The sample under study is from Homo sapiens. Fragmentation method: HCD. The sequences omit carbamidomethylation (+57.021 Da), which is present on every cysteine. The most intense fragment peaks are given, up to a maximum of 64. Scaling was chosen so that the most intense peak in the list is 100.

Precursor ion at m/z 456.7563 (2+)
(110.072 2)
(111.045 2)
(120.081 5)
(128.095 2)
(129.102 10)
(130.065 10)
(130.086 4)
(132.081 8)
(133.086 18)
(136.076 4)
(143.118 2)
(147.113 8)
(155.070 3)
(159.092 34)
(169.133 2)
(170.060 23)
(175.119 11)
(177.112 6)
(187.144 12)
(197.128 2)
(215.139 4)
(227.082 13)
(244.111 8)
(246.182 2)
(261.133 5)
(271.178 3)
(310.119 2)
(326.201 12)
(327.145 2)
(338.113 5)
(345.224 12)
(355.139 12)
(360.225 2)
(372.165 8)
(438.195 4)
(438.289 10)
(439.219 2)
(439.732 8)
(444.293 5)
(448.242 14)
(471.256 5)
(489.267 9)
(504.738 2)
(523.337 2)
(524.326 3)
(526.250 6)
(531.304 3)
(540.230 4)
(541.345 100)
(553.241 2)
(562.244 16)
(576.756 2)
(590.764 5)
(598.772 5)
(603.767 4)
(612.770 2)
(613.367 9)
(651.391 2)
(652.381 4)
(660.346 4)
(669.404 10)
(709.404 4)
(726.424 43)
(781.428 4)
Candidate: WGQPVGLR
Probability correct: 0.99
PTMs: none
Elemental formula: C42H65N13O10
Share of listed intensity explained: 50%
Neutral mass: 911.498 Da
Residues the ladder does not order: G6-L7
What each peak is: 175.119: y1, 345.224: y3, 444.293: y4, 541.345: y5, 271.178: y5++, 669.404: y6, 726.424: y7, 244.111: b2, 372.165: b3, 652.381: y6-NH3, 709.404: y7-NH3, 355.139: b3-NH3, 448.242: parent-NH3++, 169.133: int. PV-CO, 197.128: int. PV, 159.092: immonium W